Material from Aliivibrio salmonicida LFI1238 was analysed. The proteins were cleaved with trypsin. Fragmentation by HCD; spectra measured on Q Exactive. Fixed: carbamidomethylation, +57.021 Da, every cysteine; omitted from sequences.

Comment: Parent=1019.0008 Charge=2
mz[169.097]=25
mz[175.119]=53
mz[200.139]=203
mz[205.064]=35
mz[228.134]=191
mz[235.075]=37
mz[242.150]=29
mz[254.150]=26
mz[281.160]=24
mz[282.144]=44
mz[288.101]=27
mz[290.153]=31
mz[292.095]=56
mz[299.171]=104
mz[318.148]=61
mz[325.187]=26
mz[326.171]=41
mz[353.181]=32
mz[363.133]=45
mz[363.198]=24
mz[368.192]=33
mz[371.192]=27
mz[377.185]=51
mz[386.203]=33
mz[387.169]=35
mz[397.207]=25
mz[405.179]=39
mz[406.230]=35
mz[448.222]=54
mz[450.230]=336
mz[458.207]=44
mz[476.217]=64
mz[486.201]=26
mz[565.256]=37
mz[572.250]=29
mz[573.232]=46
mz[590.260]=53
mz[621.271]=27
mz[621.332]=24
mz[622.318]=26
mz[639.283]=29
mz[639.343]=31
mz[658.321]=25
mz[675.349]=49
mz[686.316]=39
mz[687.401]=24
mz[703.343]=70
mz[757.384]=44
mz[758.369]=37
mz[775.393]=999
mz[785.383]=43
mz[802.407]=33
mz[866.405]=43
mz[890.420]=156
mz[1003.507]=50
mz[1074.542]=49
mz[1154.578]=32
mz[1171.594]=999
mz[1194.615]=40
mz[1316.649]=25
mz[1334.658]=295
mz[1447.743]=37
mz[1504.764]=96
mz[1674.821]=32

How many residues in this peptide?
It has 19 residues.

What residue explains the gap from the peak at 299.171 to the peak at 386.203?
Observed 87.032, residue mass 87.032, matched to serine (S).

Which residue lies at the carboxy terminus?
R (arginine).

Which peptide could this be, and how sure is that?
NIASM[+15.9949]GLYPAIDPLDSTSR
Probability correct: 0.99

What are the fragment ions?
169.10: int PA, 175.12: y1, 200.14: a2, 205.06: int M[+15.9949]G, 228.13: b2, 235.08: int SM[+15.9949], 281.16: b3-H2O, 282.14: b3-NH3, 292.10: int SM[+15.9949]G, 299.17: b3, 318.15: int M[+15.9949]GL, 326.17: int IDP, 363.13: int ASM[+15.9949]G, 363.20: y3, 368.19: b4-H2O, 386.20: b4, 397.21: int PAID, 405.18: int SM[+15.9949]GL, 450.23: y4, 565.26: y5, 572.25: b6-H2O, 573.23: b6-NH3, 590.26: b6, 639.34: b7-CH4SO, 675.35: a7, 686.32: b7-NH3, 703.34: b7, 757.38: y7-H2O, 758.37: y7-NH3, 775.39: y7, 802.41: b8-CH4SO, 866.41: b8, 890.42: y8, 1003.51: y9, 1074.54: y10, 1154.58: y11-NH3, 1171.59: y11, 1316.65: y12-H2O, 1334.66: y12, 1447.74: y13, 1504.76: y14, 1674.82: y16-CH4SO

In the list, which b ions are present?
b2, b3, b4, b6, b7 and b8.

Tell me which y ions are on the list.
y1, y3, y4, y5, y7, y8, y9, y10, y11, y12, y13 and y14.

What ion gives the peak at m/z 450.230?
m/z 450.230 is y4: the last 4 residues (STSR), charge 1+.

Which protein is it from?
ATP synthase subunit beta (atpD, B6EHG4), residues 332 to 350.